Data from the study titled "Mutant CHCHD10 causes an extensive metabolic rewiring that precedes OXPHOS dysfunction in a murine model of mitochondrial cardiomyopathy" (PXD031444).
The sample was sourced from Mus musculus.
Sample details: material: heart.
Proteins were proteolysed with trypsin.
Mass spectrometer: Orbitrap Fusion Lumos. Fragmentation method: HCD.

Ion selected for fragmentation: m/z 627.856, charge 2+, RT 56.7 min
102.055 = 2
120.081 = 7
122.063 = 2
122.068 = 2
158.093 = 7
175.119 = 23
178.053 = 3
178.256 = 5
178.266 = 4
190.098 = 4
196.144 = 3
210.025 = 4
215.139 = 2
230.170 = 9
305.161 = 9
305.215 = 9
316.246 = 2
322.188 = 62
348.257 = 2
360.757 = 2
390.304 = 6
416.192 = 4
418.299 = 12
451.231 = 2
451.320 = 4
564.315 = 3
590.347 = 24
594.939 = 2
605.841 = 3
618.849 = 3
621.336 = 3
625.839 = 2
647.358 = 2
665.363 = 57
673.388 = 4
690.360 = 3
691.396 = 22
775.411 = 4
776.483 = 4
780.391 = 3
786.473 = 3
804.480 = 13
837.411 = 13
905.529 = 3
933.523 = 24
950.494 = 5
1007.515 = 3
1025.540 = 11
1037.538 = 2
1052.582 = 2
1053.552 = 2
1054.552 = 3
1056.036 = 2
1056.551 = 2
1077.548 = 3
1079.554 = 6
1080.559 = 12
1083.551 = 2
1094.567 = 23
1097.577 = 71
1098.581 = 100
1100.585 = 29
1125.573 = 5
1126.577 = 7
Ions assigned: {"175.119": "y1", "322.188": "y2", "451.231": "y3", "564.315": "y4", "665.363": "y5", "780.391": "y6", "837.411": "y7", "418.299": "b1", "590.347": "b3", "691.396": "b4", "804.480": "b5", "933.523": "b6", "158.093": "y1-NH3", "305.161": "y2-NH3", "647.358": "y5-H2O", "673.388": "b4-H2O", "786.473": "b5-H2O", "390.304": "a1", "776.483": "a5", "905.529": "a6", "618.849": "precursor-H2O++", "215.139": "int TI", "102.055": "immonium E", "120.081": "immonium F", "305.215": "intact tag"}
Leading candidate: [+304.2071]-IGDTIEFR 0.99
Modifications: a TMTpro tag on the N-terminus
Formula: C50[13C]7H92N12[15N]2O17
Calculated mass: 1253.6940 Da
Explained intensity: 47%
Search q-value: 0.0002
Source protein: NADH-cytochrome b5 reductase 3 (Cyb5r3, Q9DCN2)
Location: 136-143
Measured neutral mass: 1253.697 Da
Order taken from the database: none